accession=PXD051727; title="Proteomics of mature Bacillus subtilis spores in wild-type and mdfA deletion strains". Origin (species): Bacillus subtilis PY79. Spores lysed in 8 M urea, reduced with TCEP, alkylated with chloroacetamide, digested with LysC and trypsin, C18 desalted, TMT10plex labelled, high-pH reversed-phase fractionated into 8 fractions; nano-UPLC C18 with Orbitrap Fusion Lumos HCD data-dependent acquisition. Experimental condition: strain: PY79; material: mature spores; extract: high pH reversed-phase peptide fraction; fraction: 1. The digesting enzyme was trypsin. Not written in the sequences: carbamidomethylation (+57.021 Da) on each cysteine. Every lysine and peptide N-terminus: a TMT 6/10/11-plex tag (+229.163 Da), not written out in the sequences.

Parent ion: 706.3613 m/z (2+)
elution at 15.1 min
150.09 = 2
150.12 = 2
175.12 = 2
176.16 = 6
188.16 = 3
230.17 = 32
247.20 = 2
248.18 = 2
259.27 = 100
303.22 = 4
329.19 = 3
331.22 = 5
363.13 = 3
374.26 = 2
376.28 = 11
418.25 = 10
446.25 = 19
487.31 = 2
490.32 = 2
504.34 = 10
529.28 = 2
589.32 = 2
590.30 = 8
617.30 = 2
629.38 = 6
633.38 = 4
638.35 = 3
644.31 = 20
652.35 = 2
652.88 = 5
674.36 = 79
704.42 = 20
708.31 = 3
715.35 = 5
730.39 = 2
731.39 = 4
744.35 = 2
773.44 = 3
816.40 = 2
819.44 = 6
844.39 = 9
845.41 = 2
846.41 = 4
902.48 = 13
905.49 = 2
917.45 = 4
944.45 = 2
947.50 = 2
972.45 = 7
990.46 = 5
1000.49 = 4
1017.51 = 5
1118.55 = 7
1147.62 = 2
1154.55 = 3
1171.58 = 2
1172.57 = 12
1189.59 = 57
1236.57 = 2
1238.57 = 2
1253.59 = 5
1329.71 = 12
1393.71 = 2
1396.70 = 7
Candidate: TDM[+15.9949]DAEQK
Confidence: 99%
Modified residues: oxidation on M3; Matched intensity: 47%; Bonds covered: 7 of 7; Measured neutral mass: 1410.708 Da
Fragment assignments:
230.17 → cleaved tag
303.22 → a1
331.22 → b1
376.28 → y1
418.25 → a2
446.25 → b2
487.31 → y2-NH3
504.34 → y2
529.28 → b3-CH4SO
633.38 → y3
644.31 → b4-CH4SO
674.36 → prec-CH4SO²⁺
704.42 → y4
708.31 → b4
715.35 → b5-CH4SO
819.44 → y5
844.39 → b6-CH4SO
902.48 → y6-CH4SO
972.45 → b7-CH4SO
1017.51 → y7-CH4SO